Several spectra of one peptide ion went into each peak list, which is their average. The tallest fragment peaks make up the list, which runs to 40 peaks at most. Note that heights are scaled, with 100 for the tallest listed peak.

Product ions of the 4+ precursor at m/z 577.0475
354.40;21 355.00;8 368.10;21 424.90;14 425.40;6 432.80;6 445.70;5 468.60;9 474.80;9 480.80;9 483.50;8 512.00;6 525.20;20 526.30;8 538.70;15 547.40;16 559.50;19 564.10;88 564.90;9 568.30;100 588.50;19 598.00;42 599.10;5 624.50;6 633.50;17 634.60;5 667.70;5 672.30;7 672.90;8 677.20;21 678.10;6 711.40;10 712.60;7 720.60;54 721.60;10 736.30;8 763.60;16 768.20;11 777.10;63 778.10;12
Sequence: QYNHPILSSATQTPTHEKPR, 0.99
PTMs: none
Molecular formula: C100H157N31O32
Monoisotopic mass: 2304.1611 Da
Labelled peaks:
m/z 432.80: y7++
m/z 480.80: y13+++
m/z 483.50: y8++
m/z 525.20: b4-H2O
m/z 547.40: y9++ or b10-H2O++
m/z 598.00: y10++
m/z 624.50: y11-H2O++
m/z 633.50: y11++
m/z 677.20: y12++
m/z 711.40: y13-H2O++ or b19+++
m/z 720.60: y13++
m/z 736.30: b6-NH3
m/z 777.10: y14++

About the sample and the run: Source organism: Rattus norvegicus. Ion dissociation was performed by CID. Fragment masses are of low resolution, good to about 0.5 m/z.